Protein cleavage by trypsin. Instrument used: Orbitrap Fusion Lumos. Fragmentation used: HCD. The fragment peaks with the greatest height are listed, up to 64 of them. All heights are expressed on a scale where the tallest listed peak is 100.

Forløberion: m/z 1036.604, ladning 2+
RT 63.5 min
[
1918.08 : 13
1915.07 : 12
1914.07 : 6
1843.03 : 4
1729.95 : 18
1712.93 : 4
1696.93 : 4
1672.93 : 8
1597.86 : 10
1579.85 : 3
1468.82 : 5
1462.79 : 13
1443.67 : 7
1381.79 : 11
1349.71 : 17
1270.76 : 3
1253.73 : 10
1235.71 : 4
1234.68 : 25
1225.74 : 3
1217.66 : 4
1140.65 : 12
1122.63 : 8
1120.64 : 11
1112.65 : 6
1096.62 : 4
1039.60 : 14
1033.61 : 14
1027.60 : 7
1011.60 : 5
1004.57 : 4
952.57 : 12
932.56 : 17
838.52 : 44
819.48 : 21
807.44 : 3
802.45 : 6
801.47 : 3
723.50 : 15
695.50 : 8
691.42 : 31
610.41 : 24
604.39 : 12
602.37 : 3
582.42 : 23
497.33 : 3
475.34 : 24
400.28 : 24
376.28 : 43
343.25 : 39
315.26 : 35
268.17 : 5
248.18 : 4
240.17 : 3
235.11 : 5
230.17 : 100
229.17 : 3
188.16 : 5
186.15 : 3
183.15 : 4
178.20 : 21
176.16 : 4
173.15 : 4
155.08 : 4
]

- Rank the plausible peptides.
  (tmt)-IGPILDNSTLQSEVK(tmt)
Match confidence: 99%
Other candidates: none

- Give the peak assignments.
  155.08 is internal GP, 230.17 is tag ion, 268.17 is internal GPI, 315.26 is a1, 343.25 is b1, 376.28 is y1, 400.28 is b2, 475.34 is y2, 497.33 is b3, 582.42 is a4, 604.39 is y3, 610.41 is b4, 691.42 is y4, 695.50 is a5, 723.50 is b5, 801.47 is y5-H2O, 802.45 is y5-NH3, 819.48 is y5, 838.52 is b6, 932.56 is y6, 952.57 is b7, 1011.60 is a8, 1027.60 is p-H2O^2, 1033.61 is y7, 1039.60 is b8, 1112.65 is a9, 1120.64 is y8, 1122.63 is b9-H2O, 1140.65 is b9, 1217.66 is y9-NH3, 1225.74 is a10, 1234.68 is y9, 1235.71 is b10-H2O, 1253.73 is b10, 1349.71 is y10, 1381.79 is b11, 1462.79 is y11, 1468.82 is b12, 1579.85 is b13-H2O, 1597.86 is b13, 1672.93 is y13, 1696.93 is b14, 1712.93 is y14-NH3, 1729.95 is y14

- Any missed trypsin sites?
  No.

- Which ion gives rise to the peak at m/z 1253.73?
  The peak at m/z 1253.73 is assigned to b10, which represents the first 10 residues (IGPILDNSTL), charge 1+.

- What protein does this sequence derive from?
  Serine/threonine-protein phosphatase 2A 65 kDa regulatory subunit A alpha isoform (Ppp2r1a, Q76MZ3), residues 547 to 561.